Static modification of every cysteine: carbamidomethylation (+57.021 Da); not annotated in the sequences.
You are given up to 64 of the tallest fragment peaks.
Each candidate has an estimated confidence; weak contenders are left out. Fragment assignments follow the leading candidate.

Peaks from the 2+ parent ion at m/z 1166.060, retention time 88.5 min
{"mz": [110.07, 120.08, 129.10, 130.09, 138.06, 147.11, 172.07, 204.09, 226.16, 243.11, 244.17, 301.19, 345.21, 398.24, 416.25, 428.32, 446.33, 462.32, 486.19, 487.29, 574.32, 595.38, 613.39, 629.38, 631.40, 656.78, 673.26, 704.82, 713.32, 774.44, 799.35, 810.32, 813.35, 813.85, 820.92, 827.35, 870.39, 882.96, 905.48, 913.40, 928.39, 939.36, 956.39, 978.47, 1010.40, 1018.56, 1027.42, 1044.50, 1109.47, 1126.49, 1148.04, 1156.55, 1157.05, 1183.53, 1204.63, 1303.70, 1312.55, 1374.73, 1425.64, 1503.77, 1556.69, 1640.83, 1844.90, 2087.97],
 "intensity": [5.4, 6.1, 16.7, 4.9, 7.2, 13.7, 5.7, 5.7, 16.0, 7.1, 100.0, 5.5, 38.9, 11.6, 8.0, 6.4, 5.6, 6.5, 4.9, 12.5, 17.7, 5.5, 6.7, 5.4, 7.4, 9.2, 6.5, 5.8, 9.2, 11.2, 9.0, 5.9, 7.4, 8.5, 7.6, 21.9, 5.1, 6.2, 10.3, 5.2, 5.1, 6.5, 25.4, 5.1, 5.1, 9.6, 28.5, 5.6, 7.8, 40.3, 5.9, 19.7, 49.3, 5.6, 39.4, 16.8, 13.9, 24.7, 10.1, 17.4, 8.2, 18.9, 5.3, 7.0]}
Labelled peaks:
| m/z | ion |
|---|---|
| 110.07 | Imm-H |
| 120.08 | Imm-F |
| 129.10 | y1-H2O |
| 130.09 | y1-NH3 |
| 147.11 | y1 |
| 172.07 | b2 |
| 226.16 | y2-H2O |
| 243.11 | b3 |
| 244.17 | y2 |
| 345.21 | y3 |
| 398.24 | y4-H2O |
| 416.25 | y4 |
| 486.19 | b5 |
| 487.29 | y5 |
| 574.32 | y6 |
| 656.78 | b13++ |
| 673.26 | b7-NH3 |
| 704.82 | b14-NH3++ |
| 713.32 | b14++ |
| 774.44 | y8 |
| 799.35 | a8 |
| 810.32 | b8-NH3 |
| 813.35 | b16-H2O++ |
| 813.85 | b16-NH3++ |
| 820.92 | y16++ |
| 827.35 | b8 |
| 870.39 | b17-NH3++ |
| 905.48 | y9 |
| 913.40 | b18-H2O++ |
| 928.39 | a9 |
| 939.36 | b9-NH3 |
| 956.39 | b9 |
| 1010.40 | b10-NH3 |
| 1018.56 | y10 |
| 1027.42 | b10 |
| 1044.50 | y20++ |
| 1109.47 | b11-NH3 |
| 1126.49 | b11 |
| 1156.55 | parent-H2O++ |
| 1157.05 | parent-NH3++ |
| 1183.53 | b12 |
| 1204.63 | y12 |
| 1303.70 | y13 |
| 1312.55 | b13 |
| 1374.73 | y14 |
| 1425.64 | b14 |
| 1503.77 | y15 |
| 1556.69 | b15 |
| 1640.83 | y16 |
Likeliest peptide: NGANEGFHEAVGEIMSLSAATPK with an M+1 precursor 90%
Mods: none; Chemical formula: C99H156N28O35S; Monoisotopic mass: 2329.1009 Da; Matched intensity: 89%; From protein: Angiotensin-converting enzyme 2 (ACE2, Q9BYF1); Measured neutral mass: 2330.105 Da (M+1 peak)

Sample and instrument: The sample material stems from Homo sapiens. Peptides were generated by digestion with trypsin. Fragmentation method: HCD.